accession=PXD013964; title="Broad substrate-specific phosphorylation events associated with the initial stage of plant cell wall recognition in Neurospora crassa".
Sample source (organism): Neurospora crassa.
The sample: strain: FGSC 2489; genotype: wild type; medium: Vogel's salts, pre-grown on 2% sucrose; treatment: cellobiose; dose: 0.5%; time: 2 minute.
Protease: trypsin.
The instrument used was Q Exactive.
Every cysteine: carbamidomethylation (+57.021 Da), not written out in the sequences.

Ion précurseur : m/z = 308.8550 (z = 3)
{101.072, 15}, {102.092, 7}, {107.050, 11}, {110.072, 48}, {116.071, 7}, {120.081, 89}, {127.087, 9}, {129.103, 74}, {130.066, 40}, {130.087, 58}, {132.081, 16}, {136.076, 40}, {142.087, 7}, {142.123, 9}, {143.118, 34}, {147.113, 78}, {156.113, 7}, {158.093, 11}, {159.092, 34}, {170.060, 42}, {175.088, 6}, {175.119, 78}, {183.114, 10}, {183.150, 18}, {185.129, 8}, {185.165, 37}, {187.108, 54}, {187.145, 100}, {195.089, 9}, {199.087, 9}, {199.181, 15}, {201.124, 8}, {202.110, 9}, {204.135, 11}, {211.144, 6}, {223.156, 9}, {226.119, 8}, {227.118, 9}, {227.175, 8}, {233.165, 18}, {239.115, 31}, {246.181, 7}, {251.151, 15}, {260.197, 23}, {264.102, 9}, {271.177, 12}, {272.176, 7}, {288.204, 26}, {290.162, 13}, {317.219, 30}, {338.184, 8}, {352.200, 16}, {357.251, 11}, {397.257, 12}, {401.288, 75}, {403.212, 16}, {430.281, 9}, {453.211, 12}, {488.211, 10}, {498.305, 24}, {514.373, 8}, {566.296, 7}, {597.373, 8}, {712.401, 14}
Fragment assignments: y1+ +K = 147.11; y2+ +L = 260.20; y3+ +H = 397.26; y4+ +T = 498.31; y5+ +V = 597.37; y6+ +D = 712.40; y1-H2O+ = 129.10; y1-NH3+ = 130.09; a2+ = 185.17; internal VTH = 338.18; internal THL = 352.20; internal DVTH = 453.21; imm H = 110.07
Best candidate: VIDVTHLK
Estimated confidence: 99%
Mods: none
Chemical formula: C42H73N11O12
Calculated mass: 923.5440 Da
Precursor mass error: -0.9 ppm
Explained intensity: 28%
Protein's organism: Neurospora crassa
Precursor neutral mass: 923.543 Da
Residues whose order the peaks leave open: V1-I2